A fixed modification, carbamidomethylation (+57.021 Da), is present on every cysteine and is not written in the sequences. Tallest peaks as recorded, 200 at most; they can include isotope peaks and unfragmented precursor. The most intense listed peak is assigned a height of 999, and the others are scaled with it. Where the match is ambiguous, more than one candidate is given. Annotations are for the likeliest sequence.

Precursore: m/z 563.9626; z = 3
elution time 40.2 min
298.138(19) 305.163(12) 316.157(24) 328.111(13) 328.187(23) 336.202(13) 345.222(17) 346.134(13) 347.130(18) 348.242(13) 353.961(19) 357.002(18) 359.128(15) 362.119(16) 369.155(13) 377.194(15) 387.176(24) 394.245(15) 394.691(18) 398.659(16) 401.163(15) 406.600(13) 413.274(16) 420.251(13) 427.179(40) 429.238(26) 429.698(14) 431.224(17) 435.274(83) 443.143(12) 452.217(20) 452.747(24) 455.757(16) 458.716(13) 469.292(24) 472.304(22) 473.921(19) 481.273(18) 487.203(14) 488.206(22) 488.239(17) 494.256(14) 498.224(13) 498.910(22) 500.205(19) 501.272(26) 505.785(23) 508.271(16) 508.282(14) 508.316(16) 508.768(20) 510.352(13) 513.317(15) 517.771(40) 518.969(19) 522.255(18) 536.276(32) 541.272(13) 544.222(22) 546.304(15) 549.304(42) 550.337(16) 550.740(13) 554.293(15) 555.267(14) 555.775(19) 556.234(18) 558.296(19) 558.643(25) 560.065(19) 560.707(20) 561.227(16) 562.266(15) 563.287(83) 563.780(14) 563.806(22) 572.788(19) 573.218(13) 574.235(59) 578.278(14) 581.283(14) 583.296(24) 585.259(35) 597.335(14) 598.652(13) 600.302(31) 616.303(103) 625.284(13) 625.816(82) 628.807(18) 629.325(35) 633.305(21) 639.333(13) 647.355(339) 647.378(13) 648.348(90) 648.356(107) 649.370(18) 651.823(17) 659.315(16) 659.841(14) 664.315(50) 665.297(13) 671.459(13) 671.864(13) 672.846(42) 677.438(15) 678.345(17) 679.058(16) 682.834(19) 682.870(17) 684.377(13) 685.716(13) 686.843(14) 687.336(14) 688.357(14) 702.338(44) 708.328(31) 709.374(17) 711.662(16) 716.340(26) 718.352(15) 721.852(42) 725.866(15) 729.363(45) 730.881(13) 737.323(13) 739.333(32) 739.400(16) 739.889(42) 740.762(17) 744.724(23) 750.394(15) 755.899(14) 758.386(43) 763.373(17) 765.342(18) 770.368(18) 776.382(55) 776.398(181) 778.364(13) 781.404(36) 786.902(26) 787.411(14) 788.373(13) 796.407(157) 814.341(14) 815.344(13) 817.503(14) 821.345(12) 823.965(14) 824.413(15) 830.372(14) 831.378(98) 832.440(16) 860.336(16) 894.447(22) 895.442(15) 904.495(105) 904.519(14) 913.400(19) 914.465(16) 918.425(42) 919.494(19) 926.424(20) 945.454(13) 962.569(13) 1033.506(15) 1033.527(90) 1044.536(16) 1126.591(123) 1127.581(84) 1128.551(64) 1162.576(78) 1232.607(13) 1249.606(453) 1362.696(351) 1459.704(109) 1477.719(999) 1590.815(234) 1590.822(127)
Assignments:
| m/z | ion |
|---|---|
| 305.163 | y2-NH3 |
| 328.187 | b3 |
| 429.238 | int(IDLS) |
| 435.274 | y3 |
| 452.747 | y7^2+ |
| 508.271 | y8-H2O^2+ |
| 508.768 | y8-H2O^2+ isotope |
| 558.296 | precursor-NH3^3+ |
| 572.788 | y9-H2O^2+ |
| 616.303 | y10-H2O^2+ |
| 639.333 | b6-H2O |
| 647.355 | y5 |
| 648.356 | y5 isotope |
| 672.846 | y11-H2O^2+ |
| 758.386 | b13^2+ |
| 776.398 | y6 |
| 786.902 | y13-H2O^2+ |
| 904.495 | y7 |
| 1033.527 | y8 |
| 1162.576 | y9 |
| 1232.607 | y10-NH3 |
| 1249.606 | y10 |
| 1362.696 | y11 |
| 1459.704 | y12-H2O |
| 1477.719 | y12 |
| 1590.815 | y13 |
Leading candidate: VIDLSEEKEPDIFR
Est. probability: 99%
Also possible: none in contention
Modifications: none; Chemical formula: C75H120N18O26; Mass error: +2.3 ppm; Cleavages seen: 11 of 13; From protein: Phosphoenolpyruvate carboxykinase (ATP) (pckA, A0A3M7TBK3); Location: 284-297; Organism: Chryseobacterium nematophagum

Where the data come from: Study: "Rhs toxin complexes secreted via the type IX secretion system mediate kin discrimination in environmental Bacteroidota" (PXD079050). Species of origin: Chryseobacterium nematophagum. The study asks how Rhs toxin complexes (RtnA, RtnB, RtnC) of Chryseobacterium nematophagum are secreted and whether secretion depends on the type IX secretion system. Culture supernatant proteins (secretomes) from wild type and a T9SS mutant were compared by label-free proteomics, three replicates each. Sample details: material: culture supernatant (secreted proteins); time: overnight culture; extract: TCA precipitation. Proteolytic enzyme: trypsin. The experiment used timsTOF HT as its mass spectrometer.